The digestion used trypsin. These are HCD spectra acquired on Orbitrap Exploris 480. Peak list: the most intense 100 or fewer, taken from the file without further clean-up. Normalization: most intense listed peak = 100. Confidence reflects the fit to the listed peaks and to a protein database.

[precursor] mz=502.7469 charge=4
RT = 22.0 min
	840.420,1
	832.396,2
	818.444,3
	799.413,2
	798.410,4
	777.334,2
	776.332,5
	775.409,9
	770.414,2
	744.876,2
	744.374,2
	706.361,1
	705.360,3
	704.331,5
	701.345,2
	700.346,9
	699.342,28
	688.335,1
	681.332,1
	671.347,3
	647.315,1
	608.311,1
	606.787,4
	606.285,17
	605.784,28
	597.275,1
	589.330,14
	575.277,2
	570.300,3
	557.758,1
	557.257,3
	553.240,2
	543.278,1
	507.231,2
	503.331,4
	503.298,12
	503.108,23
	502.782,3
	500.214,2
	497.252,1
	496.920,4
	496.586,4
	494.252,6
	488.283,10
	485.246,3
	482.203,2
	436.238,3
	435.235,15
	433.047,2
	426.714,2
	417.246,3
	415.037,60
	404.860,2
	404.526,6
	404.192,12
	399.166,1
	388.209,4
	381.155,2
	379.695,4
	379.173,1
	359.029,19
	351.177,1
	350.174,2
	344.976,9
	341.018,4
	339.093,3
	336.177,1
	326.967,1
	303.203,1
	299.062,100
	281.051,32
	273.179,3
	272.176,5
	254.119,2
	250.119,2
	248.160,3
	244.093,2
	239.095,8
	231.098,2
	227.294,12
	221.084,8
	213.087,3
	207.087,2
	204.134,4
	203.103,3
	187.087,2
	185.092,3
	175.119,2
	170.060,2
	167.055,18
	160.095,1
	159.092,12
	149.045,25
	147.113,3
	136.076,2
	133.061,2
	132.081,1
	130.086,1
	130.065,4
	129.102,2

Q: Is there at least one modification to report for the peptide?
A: None to report.

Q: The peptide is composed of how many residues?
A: Peptide length = 19 residues.

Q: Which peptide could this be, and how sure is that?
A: {"ERGLGGEVPGSHQGPDPYR": 0.99}

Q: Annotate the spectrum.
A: 605.784 is y(11)^2, 699.342 is b(7), 606.285 is y(11)^2 iso1, 435.235 is y(3), 404.192 is y(11)^3, 700.346 is b(7) iso1, 404.526 is y(11)^3 iso1, 704.331 is y(6), 798.410 is b(8), 606.787 is y(11)^2 iso2, 570.300 is b(6), 436.238 is y(3) iso1, 557.257 is y(10)^2, 671.347 is a(7), 770.414 is a(8), 832.396 is y(7), 136.076 is immonium Y, 175.119 is y(1), 350.174 is b(7)^2, 799.413 is b(8) iso1, 404.860 is y(11)^3 iso2, 701.345 is b(7) iso2, 647.315 is y(5), 681.332 is b(14)^2, 597.275 is y(11)-17^2, 557.758 is y(10)^2 iso1
Likely also present: ETWTANVGK [z=2] - 147.113 is y(1), 204.134 is y(2), 231.098 is b(2), 303.203 is y(3), 417.246 is y(4), 488.283 is y(5), 589.330 is y(6), 775.409 is y(7)